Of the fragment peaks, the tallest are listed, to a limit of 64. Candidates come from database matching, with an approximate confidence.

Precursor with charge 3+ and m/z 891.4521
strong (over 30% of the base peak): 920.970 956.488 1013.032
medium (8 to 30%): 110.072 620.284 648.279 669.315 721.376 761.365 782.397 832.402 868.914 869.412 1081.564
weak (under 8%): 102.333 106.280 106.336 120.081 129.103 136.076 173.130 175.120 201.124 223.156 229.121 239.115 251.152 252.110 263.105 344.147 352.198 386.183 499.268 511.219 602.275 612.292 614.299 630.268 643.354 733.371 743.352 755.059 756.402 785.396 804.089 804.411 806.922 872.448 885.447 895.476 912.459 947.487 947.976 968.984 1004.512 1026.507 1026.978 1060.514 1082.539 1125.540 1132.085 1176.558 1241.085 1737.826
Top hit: FDFTHIAPMTPEELAAVEREVNR
Certainty: high
Alternative assignments: none found
Chemical formula: C118H182N32O37S
Monoisotopic mass: 2671.3064 Da
Intensity explained: 78%
Bonds covered: 11 of 22
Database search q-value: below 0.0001
Protein's organism: Nitratidesulfovibrio vulgaris
Observed mass: 2671.334 Da
Order not fixed by the main ion series: F1-D2, P11-E12, E13-N22
Peaks accounted for:
110.072 → immonium H
120.081 → immonium F
175.120 → y1
201.124 → int. VE-CO
223.156 → int. HI-CO
229.121 → int. VE
239.115 → int. TH
251.152 → int. HI
263.105 → b2
352.198 → int. THI
386.183 → int. FTH
499.268 → y4-H2O
511.219 → b4
620.284 → a5
630.268 → b5-H2O
643.354 → y11++
648.279 → b5
733.371 → a6
743.352 → b6-H2O
755.059 → y20+++
756.402 → y13++
761.365 → b6
785.396 → y6-NH3
804.411 → a7
806.922 → y14++
832.402 → b7
872.448 → y15++
885.447 → precursor-H2O+++
912.459 → y16-NH3++
920.970 → y16++
947.487 → y17-H2O++
947.976 → y17-NH3++
956.488 → y17++
1004.512 → y18-NH3++
1013.032 → y18++
1081.564 → y19++
1132.085 → y20++
1241.085 → b22-NH3++

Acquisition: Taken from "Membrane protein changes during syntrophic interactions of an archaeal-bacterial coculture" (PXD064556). Species in the dataset: Nitratidesulfovibrio vulgaris str. Hildenborough and Methanococcus maripaludis S2. The sample: material: whole cells; medium: CCMA medium, anaerobic, 37 °C; time: stationary phase. The peptides result from digestion with trypsin. Instrument: Orbitrap Exploris 480; fragmentation: HCD.